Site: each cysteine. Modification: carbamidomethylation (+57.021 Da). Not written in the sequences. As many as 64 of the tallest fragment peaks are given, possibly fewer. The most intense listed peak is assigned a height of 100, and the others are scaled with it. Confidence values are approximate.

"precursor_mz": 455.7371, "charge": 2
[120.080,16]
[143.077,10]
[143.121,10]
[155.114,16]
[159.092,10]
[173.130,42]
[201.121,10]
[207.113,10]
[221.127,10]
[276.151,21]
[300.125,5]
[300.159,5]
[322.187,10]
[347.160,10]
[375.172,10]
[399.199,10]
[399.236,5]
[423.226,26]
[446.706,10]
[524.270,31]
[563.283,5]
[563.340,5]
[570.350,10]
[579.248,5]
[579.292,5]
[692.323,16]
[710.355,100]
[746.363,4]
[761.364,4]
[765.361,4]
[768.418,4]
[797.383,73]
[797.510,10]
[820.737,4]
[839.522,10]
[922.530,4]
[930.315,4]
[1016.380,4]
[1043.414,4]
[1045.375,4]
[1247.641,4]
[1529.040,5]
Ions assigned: y2 +EK 276.15 | y3 +F 423.23 | y4 +T 524.27 | y5 +W 710.36 | y6 +S 797.38 | y6^2+ 399.20 | b2 +LS 201.12 | y5-NH3^2+ 347.16 | b6-H2O 746.36 | a2 173.13 | Imm-F 120.08 | Imm-W 159.09
Candidates:
- LSWTFEK | 98%
Modifications: none
Formula: C44H63N9O12
Calculated mass: 909.4596 Da
Error: +0.0 ppm
Bond coverage: 5 of 6
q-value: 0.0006
Source protein: DNA repair protein XRCC4 (LOC101497506, A0A1S2XVV2)
Location: 94-100
Neutral mass: 909.460 Da
Order not fixed by the main ion series: E6-K7

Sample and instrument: The biological source of the sample is Cicer arietinum. Protein cleavage by trypsin. Source instrument: TripleTOF 6600.